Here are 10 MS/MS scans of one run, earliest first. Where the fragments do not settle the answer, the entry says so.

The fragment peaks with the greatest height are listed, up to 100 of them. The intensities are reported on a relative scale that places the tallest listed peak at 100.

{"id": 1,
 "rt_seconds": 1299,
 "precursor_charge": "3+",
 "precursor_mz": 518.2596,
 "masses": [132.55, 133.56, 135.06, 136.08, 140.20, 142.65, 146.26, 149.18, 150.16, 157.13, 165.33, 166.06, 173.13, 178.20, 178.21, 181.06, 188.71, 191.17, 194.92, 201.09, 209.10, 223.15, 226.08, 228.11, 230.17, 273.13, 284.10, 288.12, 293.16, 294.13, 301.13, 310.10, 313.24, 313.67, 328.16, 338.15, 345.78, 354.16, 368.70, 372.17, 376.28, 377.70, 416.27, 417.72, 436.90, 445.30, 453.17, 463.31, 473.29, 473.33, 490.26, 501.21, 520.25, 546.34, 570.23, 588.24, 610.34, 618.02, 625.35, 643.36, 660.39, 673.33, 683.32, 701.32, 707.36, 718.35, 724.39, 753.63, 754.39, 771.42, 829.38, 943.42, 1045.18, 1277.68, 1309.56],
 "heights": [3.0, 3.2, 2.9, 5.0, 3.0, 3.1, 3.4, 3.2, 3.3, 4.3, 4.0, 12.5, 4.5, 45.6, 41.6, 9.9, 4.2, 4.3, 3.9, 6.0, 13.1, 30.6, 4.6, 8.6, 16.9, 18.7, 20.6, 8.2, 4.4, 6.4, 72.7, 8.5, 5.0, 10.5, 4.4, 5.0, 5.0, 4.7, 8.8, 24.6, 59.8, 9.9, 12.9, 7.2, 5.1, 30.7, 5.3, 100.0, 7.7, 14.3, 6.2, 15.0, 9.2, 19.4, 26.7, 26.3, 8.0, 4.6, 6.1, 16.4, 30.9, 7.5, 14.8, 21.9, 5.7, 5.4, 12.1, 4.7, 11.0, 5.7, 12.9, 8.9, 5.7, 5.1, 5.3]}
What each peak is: 376.28 -> y1; 463.31 -> y2; 610.34 -> y3; 724.39 -> y4; 301.13 -> b2; 372.17 -> b3; 501.21 -> b4; 588.24 -> b5; 701.32 -> b6; 829.38 -> b7; 943.42 -> b8; 445.30 -> y2-18; 223.15 -> y2-18^2+; 546.34 -> y3-64; 660.39 -> y4-64; 707.36 -> y4-17; 417.72 -> y5-18^2+; 354.16 -> b3-18; 570.23 -> b5-18; 683.32 -> b6-18; 273.13 -> a2; 673.33 -> a6; 201.09 -> internal AE; 209.10 -> internal HA; 288.12 -> internal AES; 338.15 -> internal HAE; 136.08 -> Y immonium; 230.17 -> cleaved tag
Match: YHAESLQNM(ox)SK(tmt)
Conf.: almost certain, 99%

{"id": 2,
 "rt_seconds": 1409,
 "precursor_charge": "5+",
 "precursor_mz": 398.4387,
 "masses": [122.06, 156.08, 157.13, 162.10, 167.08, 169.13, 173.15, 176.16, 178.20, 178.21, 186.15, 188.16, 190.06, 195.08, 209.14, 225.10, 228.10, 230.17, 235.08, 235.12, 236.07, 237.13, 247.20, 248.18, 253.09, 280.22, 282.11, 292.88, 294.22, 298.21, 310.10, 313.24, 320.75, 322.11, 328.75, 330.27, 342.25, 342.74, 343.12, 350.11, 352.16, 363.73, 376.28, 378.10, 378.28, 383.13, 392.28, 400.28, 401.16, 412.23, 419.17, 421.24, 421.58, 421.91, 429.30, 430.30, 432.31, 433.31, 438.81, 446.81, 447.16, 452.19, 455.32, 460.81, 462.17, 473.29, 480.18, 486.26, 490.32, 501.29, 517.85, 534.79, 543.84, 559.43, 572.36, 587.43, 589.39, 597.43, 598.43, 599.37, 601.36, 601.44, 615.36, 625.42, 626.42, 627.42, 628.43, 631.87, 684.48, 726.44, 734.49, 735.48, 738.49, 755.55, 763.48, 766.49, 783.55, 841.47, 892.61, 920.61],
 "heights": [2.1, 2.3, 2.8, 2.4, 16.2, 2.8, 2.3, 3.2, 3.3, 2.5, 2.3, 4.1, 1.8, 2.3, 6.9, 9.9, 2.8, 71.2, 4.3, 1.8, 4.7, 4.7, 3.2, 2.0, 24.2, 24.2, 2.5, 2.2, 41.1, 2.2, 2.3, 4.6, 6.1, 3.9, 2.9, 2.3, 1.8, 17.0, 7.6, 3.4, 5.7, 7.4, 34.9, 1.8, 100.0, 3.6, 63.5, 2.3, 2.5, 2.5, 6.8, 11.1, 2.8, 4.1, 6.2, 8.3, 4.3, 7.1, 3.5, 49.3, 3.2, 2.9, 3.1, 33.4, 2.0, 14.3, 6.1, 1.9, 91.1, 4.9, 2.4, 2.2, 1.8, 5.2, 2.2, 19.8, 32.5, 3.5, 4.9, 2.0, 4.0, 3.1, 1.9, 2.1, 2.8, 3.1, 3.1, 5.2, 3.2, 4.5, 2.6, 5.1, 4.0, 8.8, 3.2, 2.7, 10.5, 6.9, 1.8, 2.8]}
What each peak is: 376.28 -> y1; 490.32 -> y2; 589.39 -> y3; 726.44 -> y4; 363.73 -> y4^2+; 841.47 -> y5; 421.24 -> y5^2+; 534.79 -> y7^2+; 587.43 -> b1; 294.22 -> b1^2+; 684.48 -> b2; 342.74 -> b2^2+; 783.55 -> b3; 392.28 -> b3^2+; 920.61 -> b4; 460.81 -> b4^2+; 631.87 -> b7^2+; 421.58 -> b7^3+; 473.29 -> y2-17; 572.36 -> y3-17; 412.23 -> y5-18^2+; 559.43 -> a1; 755.55 -> a3; 892.61 -> a4; 209.14 -> internal VH-28; 225.10 -> internal DH-28; 228.10 -> internal P(ox)N; 237.13 -> internal VH; 253.09 -> internal DH; 343.12 -> internal P(ox)ND; 352.16 -> internal DHV; 480.18 -> internal HP(ox)ND; 230.17 -> cleaved tag; 421.91 -> b7^3+ 13C
Match: (tmt)-K(tmt)PVHP(ox)NDHVNK(tmt)
Conf.: more likely than not, 70%

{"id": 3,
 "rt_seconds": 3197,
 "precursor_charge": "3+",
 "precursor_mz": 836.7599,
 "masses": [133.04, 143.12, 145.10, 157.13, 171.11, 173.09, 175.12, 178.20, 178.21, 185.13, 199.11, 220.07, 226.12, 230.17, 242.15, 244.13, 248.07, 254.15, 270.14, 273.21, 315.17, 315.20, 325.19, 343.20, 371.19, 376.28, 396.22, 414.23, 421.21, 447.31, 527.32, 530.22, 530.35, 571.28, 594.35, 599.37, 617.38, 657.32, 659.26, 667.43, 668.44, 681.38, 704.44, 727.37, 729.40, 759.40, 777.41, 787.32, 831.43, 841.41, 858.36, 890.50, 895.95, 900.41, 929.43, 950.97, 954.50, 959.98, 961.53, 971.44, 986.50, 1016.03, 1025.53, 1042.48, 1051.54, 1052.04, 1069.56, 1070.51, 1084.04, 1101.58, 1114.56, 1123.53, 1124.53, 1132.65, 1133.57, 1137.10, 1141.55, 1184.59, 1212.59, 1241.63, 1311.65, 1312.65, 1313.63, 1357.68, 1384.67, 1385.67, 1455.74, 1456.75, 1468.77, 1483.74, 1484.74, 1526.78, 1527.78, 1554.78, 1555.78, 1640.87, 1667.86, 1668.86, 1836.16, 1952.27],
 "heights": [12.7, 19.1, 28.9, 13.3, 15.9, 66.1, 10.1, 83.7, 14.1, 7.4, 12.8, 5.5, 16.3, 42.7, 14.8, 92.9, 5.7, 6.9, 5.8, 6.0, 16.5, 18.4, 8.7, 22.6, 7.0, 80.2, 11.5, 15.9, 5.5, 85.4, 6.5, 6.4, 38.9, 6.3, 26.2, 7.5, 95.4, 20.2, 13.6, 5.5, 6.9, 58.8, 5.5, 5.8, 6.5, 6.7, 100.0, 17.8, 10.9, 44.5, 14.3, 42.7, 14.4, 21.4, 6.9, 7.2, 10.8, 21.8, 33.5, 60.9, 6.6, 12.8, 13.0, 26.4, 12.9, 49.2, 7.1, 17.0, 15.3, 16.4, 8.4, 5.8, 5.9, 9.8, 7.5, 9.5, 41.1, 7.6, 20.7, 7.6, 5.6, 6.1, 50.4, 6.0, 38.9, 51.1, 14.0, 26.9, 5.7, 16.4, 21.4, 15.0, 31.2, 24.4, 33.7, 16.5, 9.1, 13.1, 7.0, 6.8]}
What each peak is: 376.28 -> y1; 447.31 -> y2; 594.35 -> y3; 681.38 -> y4; 841.41 -> y5; 421.21 -> y5^2+; 954.50 -> y6; 1025.53 -> y7; 173.09 -> b2; 244.13 -> b3; 343.20 -> b4; 414.23 -> b5; 527.32 -> b6; 1069.56 -> b10; 1313.63 -> b12; 657.32 -> b12^2+; 1384.67 -> b13; 1483.74 -> b14; 1554.78 -> b15; 1667.86 -> b16; 530.35 -> y3-64; 617.38 -> y4-64; 777.41 -> y5-64; 890.50 -> y6-64; 961.53 -> y7-64; 226.12 -> b3-18; 325.19 -> b4-18; 396.22 -> b5-18; 145.10 -> a2; 315.20 -> a4; 1455.74 -> a14; 1526.78 -> a15; 242.15 -> internal AAV; 371.19 -> internal LQE; 530.22 -> internal ERED; 133.04 -> C(cam) immonium; 230.17 -> cleaved tag; 1385.67 -> b13 13C; 1484.74 -> b14 13C; 1555.78 -> b15 13C; 1668.86 -> b16 13C
Match: TAAVALQEEREDAVALC(cam)SM(ox)AK(tmt)
Conf.: almost certain, 99%

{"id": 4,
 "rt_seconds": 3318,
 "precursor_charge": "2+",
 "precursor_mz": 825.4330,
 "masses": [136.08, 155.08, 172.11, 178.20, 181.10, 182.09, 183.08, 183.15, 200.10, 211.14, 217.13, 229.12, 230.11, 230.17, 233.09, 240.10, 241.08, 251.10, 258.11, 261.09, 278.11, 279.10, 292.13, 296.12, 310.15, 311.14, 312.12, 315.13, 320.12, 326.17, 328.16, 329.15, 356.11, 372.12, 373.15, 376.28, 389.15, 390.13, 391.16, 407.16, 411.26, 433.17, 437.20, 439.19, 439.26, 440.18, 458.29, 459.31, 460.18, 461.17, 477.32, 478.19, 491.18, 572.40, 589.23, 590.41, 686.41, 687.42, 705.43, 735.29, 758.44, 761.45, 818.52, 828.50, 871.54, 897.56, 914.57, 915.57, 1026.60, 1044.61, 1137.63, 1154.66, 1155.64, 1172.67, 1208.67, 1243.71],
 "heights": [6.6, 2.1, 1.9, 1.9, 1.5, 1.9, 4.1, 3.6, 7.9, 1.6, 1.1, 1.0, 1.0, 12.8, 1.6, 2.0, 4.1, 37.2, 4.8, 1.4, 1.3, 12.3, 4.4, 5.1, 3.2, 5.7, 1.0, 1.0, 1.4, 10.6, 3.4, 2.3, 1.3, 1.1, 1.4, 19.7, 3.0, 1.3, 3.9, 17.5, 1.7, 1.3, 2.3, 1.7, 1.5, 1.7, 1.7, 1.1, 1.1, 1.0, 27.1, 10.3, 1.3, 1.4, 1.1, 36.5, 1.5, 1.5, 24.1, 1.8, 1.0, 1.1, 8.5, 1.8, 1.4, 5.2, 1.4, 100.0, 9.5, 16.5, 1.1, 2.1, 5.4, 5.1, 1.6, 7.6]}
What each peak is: 376.28 -> y1; 477.32 -> y2; 590.41 -> y3; 705.43 -> y4; 818.52 -> y5; 915.57 -> y6; 458.29 -> y6^2+; 1044.61 -> y7; 1172.67 -> y8; 1243.71 -> y9; 279.10 -> b2; 407.16 -> b3; 478.19 -> b4; 735.29 -> b6; 459.31 -> y2-18; 572.40 -> y3-18; 687.42 -> y4-18; 897.56 -> y6-18; 1026.60 -> y7-18; 1154.66 -> y8-18; 1155.64 -> y8-17; 261.09 -> b2-18; 389.15 -> b3-18; 390.13 -> b3-17; 460.18 -> b4-18; 461.17 -> b4-17; 589.23 -> b5-17; 251.10 -> a2; 172.11 -> internal QA-28; 183.15 -> internal PL-28; 200.10 -> internal QA; 211.14 -> internal PL; 229.12 -> internal LD; 230.11 -> internal QE-28; 240.10 -> internal QE-18; 258.11 -> internal QE; 292.13 -> internal YQ; 311.14 -> internal AQE-18; 326.17 -> internal PLD; 328.16 -> internal QAQ; 329.15 -> internal AQE; 439.26 -> internal PLDL; 136.08 -> Y immonium; 230.17 -> cleaved tag
Match: DYQAQEPLDLTK(tmt)
Conf.: almost certain, 99%

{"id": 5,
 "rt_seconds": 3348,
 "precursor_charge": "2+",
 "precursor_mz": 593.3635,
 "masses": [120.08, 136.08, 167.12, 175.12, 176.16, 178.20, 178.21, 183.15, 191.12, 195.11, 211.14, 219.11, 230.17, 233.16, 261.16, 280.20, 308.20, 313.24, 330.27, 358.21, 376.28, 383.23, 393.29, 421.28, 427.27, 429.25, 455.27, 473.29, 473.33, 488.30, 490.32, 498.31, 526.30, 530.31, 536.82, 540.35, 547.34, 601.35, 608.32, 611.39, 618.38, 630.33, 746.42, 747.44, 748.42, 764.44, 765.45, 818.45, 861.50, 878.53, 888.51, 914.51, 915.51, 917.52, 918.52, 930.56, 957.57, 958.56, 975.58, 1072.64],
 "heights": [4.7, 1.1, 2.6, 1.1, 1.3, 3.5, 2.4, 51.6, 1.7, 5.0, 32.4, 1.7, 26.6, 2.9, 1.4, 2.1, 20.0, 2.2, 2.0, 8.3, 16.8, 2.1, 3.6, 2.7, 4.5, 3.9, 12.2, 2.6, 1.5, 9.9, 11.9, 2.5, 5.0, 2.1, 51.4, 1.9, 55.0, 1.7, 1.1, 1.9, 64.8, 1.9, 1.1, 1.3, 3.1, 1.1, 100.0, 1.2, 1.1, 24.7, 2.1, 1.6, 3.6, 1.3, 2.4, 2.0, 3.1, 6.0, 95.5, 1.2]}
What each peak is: 376.28 -> y1; 490.32 -> y2; 547.34 -> y3; 618.38 -> y4; 765.45 -> y5; 383.23 -> y5^2+; 878.53 -> y6; 975.58 -> y7; 488.30 -> y7^2+; 1072.64 -> y8; 536.82 -> y8^2+; 211.14 -> b2; 308.20 -> b3; 421.28 -> b4; 473.29 -> y2-17; 530.31 -> y3-17; 601.35 -> y4-17; 748.42 -> y5-17; 861.50 -> y6-17; 958.56 -> y7-17; 183.15 -> a2; 280.20 -> a3; 393.29 -> a4; 167.12 -> internal PP-28; 191.12 -> internal FA-28; 195.11 -> internal PP; 219.11 -> internal FA; 233.16 -> internal IF-28; 261.16 -> internal IF; 358.21 -> internal PIF; 429.25 -> internal PIFA; 455.27 -> internal PPIF; 526.30 -> internal PPIFA; 120.08 -> F immonium; 230.17 -> cleaved tag
Match: LPPIFAGNK(tmt)
Conf.: almost certain, 99%

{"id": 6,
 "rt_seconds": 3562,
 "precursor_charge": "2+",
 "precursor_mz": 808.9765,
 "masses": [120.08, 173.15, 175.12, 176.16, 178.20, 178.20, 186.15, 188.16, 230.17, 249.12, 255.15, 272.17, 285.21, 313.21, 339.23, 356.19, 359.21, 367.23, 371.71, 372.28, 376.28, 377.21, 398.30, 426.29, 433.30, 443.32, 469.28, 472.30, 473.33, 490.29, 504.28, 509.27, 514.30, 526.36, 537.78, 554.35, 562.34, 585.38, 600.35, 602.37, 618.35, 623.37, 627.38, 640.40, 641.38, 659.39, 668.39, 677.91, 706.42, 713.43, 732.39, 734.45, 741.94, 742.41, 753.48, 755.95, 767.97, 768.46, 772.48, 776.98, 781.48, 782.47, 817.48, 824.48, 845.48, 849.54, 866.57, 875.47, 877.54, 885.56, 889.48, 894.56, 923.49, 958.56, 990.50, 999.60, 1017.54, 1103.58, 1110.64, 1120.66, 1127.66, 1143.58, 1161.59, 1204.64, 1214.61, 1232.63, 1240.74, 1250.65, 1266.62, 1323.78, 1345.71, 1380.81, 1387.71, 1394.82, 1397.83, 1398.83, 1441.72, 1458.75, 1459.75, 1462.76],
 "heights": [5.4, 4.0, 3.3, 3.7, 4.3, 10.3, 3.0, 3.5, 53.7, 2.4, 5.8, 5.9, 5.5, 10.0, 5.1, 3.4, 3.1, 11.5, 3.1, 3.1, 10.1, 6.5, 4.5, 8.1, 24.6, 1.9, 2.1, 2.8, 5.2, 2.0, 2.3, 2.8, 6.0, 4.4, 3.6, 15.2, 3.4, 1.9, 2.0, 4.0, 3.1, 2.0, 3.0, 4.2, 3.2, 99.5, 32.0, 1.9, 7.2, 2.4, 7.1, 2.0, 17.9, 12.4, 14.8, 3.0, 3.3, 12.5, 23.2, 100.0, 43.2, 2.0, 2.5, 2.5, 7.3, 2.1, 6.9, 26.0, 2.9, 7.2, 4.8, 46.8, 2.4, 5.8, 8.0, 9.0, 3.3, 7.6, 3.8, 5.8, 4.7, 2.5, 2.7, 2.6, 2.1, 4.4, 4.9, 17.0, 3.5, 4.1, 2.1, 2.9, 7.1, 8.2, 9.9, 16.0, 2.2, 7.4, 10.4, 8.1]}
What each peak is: 376.28 -> y1; 433.30 -> y2; 562.34 -> y3; 659.39 -> y4; 772.48 -> y5; 885.56 -> y6; 999.60 -> y7; 1127.66 -> y8; 1240.74 -> y9; 377.21 -> b1; 490.29 -> b2; 618.35 -> b3; 732.39 -> b4; 845.48 -> b5; 958.56 -> b6; 641.38 -> y4-18; 1110.64 -> y8-17; 426.29 -> b2-64; 554.35 -> b3-64; 668.39 -> b4-64; 781.48 -> b5-64; 894.56 -> b6-64; 1120.66 -> b8-64; 817.48 -> a5; 776.98 -> parent-64^2+; 356.19 -> internal LQN; 469.28 -> internal LQNL; 230.17 -> cleaved tag
Match: (tmt)-M(ox)LQNLLPEGK(tmt)
Conf.: almost certain, 99%

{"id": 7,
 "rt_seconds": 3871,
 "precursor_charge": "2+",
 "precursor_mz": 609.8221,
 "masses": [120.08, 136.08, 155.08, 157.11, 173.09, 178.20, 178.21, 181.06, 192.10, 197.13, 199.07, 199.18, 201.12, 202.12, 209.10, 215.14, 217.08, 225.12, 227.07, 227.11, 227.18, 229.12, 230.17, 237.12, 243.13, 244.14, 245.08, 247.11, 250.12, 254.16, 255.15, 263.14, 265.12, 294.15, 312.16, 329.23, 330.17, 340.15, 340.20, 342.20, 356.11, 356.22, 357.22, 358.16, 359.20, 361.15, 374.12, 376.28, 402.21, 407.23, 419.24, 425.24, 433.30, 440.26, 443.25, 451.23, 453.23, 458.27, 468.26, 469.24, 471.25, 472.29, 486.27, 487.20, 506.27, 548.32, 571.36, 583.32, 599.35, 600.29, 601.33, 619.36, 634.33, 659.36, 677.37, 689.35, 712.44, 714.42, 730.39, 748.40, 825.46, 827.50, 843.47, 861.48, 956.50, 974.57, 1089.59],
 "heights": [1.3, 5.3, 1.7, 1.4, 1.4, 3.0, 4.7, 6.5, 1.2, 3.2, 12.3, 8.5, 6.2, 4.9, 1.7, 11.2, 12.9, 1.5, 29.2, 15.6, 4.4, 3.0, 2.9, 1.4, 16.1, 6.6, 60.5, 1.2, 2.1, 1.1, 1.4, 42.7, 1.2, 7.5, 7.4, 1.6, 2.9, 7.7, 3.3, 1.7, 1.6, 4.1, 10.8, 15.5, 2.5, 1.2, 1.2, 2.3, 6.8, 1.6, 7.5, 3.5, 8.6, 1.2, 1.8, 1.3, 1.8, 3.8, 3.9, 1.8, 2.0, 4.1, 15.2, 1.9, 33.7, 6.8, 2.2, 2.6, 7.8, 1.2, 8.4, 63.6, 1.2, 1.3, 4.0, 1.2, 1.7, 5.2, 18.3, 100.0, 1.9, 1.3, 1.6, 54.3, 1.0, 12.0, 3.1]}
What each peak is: 376.28 -> y1; 619.36 -> y3; 748.40 -> y4; 861.48 -> y5; 1089.59 -> y7; 243.13 -> b2; 358.16 -> b3; 471.25 -> b4; 600.29 -> b5; 730.39 -> y4-18; 843.47 -> y5-18; 225.12 -> b2-18; 340.15 -> b3-18; 453.23 -> b4-18; 215.14 -> a2; 330.17 -> a3; 443.25 -> a4; 201.12 -> internal LD-28; 229.12 -> internal LD; 342.20 -> internal LDL; 487.20 -> internal DLEE; 230.17 -> cleaved tag
Match: ELDLEENK(tmt)
Conf.: highly likely, 95%

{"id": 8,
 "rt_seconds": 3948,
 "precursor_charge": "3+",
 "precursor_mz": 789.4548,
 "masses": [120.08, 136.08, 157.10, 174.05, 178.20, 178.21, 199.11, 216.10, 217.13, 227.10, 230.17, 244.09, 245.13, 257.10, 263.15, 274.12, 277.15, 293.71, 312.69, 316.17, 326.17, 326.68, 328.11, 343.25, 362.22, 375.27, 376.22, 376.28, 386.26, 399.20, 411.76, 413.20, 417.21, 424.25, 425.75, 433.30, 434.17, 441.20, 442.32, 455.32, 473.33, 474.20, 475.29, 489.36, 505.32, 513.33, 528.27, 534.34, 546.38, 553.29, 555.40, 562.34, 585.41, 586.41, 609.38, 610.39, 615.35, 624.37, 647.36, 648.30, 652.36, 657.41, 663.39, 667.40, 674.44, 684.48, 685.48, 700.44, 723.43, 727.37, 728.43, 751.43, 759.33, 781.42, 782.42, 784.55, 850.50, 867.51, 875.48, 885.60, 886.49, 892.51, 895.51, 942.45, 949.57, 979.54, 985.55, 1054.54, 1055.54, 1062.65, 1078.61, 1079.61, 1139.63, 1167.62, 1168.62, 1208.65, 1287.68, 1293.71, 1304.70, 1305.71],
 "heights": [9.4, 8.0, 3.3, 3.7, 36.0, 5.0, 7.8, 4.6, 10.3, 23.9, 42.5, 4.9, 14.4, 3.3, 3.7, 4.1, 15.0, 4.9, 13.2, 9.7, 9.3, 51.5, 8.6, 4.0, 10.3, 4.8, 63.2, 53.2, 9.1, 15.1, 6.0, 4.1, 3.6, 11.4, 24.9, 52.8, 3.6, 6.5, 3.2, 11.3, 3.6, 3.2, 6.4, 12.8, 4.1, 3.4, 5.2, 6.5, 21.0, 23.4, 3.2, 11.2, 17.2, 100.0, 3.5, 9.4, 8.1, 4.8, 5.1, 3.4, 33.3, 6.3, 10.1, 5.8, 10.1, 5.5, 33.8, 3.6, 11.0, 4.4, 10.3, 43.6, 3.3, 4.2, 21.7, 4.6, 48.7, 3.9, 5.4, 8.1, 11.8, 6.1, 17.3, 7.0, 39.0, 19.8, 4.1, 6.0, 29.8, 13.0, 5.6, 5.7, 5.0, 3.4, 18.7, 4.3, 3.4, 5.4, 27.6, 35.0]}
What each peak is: 376.28 -> y1; 433.30 -> y2; 546.38 -> y3; 674.44 -> y4; 892.51 -> y5; 979.54 -> y6; 1078.61 -> y7; 1304.70 -> y9; 424.25 -> b2; 553.29 -> b3; 277.15 -> b3^2+; 652.36 -> b4; 326.68 -> b4^2+; 751.43 -> b5; 376.22 -> b5^2+; 850.50 -> b6; 425.75 -> b6^2+; 949.57 -> b7; 475.29 -> b7^2+; 1062.65 -> b8; 657.41 -> y4-17; 875.48 -> y5-17; 1287.68 -> y9-17; 624.37 -> a4; 199.11 -> internal PE-28; 227.10 -> internal PE; 326.17 -> internal PEV; 413.20 -> internal PEVS; 434.17 -> internal SW(diox)Q; 759.33 -> internal PEVSW(diox)Q; 230.17 -> cleaved tag; 1079.61 -> y7 13C; 1305.71 -> y9 13C
Match: (tmt)-GHEVVVVIPEVSW(diox)QLGK(tmt)
Conf.: highly likely, 90%

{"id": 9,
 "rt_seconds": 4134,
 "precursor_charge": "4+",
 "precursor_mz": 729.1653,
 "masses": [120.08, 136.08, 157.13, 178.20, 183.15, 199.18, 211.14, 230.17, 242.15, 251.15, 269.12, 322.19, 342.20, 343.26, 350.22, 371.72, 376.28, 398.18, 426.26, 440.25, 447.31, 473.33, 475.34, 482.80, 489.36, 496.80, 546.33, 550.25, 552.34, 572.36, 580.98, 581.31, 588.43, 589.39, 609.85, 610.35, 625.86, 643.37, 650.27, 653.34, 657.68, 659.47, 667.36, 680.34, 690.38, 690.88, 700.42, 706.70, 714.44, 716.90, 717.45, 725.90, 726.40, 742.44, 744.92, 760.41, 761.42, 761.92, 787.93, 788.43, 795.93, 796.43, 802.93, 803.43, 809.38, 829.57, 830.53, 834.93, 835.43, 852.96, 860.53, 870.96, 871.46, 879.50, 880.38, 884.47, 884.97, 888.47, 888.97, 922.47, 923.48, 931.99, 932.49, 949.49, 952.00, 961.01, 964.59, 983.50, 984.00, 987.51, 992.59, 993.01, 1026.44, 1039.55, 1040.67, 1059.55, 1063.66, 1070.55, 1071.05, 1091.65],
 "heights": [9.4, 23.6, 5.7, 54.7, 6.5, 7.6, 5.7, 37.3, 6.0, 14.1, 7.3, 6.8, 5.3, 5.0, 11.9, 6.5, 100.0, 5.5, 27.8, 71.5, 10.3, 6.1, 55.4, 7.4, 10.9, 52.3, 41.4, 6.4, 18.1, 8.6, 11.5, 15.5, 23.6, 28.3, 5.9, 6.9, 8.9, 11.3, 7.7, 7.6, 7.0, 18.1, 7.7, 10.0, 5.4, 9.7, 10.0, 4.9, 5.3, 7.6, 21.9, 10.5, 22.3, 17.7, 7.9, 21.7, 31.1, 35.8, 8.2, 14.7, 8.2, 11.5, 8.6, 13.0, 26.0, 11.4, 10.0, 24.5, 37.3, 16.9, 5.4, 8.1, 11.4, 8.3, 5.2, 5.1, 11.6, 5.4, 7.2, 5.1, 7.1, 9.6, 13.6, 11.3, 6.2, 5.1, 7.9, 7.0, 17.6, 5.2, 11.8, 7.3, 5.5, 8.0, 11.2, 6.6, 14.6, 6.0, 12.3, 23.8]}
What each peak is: 376.28 -> y1; 475.34 -> y2; 588.43 -> y3; 659.47 -> y4; 829.57 -> y6; 343.26 -> b1; 625.86 -> b9^2+; 690.38 -> b10^2+; 725.90 -> b11^2+; 761.42 -> b12^2+; 834.93 -> b13^2+; 884.47 -> b14^2+; 1070.55 -> b18^2+; 716.90 -> b11-18^2+; 983.50 -> b16-18^2+; 984.00 -> b16-17^2+; 242.15 -> internal GLA; 230.17 -> cleaved tag; 690.88 -> b10^2+ 13C; 726.40 -> b11^2+ 13C; 761.92 -> b12^2+ 13C; 835.43 -> b13^2+ 13C; 884.97 -> b14^2+ 13C; 1071.05 -> b18^2+ 13C
Match: (tmt)-LHTIVRGEDEAAM(ox)VESVGLALVK(tmt) isolated at M+2
Conf.: almost certain, 99%

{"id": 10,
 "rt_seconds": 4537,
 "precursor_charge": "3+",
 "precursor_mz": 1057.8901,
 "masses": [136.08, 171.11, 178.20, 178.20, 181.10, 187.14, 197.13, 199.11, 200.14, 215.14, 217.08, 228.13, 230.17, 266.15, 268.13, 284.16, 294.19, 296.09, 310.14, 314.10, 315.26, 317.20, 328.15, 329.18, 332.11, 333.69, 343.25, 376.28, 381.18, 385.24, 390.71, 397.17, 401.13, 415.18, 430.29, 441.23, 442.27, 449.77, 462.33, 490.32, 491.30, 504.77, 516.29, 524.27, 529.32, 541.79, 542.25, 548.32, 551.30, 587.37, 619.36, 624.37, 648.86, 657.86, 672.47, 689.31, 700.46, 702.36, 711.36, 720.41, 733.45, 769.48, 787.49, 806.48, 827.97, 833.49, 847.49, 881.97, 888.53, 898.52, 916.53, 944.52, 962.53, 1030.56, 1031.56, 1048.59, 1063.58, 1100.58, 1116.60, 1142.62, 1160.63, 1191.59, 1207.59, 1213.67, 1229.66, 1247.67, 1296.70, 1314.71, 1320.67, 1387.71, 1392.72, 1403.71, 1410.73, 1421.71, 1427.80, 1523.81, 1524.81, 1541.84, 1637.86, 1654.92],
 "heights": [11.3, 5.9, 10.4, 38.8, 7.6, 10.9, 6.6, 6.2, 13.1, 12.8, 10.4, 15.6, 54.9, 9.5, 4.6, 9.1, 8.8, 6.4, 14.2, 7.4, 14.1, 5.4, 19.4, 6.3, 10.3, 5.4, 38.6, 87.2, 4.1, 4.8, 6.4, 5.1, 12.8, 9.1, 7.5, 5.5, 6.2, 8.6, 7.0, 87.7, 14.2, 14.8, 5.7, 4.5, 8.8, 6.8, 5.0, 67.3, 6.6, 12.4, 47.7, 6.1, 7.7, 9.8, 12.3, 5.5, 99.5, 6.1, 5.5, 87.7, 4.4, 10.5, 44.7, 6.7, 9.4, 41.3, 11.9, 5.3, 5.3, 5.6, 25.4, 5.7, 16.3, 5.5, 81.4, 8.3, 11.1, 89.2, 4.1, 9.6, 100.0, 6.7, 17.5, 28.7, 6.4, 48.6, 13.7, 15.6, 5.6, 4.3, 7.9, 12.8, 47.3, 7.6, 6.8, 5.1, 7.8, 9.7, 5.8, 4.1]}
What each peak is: -
Match: none found

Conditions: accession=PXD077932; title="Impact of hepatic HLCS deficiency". Sample species: Mus musculus. Sample conditions: run type: fraction series; material: liver; genotype: Hlcs floxed; time: 24 h fasted; tmt mix: eGFP-injected control and iCre-injected Hlcs liver knockout; fraction: 9. Digestion protease: trypsin. Precursors were fragmented using HCD; instrument: Orbitrap Fusion Lumos.